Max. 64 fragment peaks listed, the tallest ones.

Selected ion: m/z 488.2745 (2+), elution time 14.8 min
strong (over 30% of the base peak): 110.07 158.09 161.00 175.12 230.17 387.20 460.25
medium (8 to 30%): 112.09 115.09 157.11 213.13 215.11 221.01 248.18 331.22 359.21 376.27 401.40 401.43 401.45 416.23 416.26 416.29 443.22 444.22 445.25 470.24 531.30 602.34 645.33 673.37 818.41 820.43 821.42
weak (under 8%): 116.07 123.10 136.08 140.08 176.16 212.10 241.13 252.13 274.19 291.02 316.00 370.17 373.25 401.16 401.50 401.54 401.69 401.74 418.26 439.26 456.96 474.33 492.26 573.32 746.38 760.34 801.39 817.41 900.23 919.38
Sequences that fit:
- [TMT6plex]-TAEAAAGR (prob. 0.95)
Modifications: a TMT 6/10/11-plex tag on the N-terminus
Formula: C37[13C]4H71N12[15N]O14
Precursor error: -0.4 ppm
Share of listed intensity explained: 26%
Bond coverage: 5 of 7
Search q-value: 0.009
Neutral mass: 974.534 Da
What each peak is: 230.17 intact tag, 175.12 y1, 158.09 y1-17, 112.09 immonium R-17, 673.37 b5, 331.22 b1, 445.25 y5, 157.11 y1-18, 215.11 y2-17, 602.34 b4, 645.33 y7, 531.30 b3

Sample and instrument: The specimen is from Rattus norvegicus. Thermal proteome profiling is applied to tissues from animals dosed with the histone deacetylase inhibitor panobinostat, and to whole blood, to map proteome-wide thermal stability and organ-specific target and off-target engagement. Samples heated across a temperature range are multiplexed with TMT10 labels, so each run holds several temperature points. Digestion: trypsin. Instrument: Q Exactive, HCD.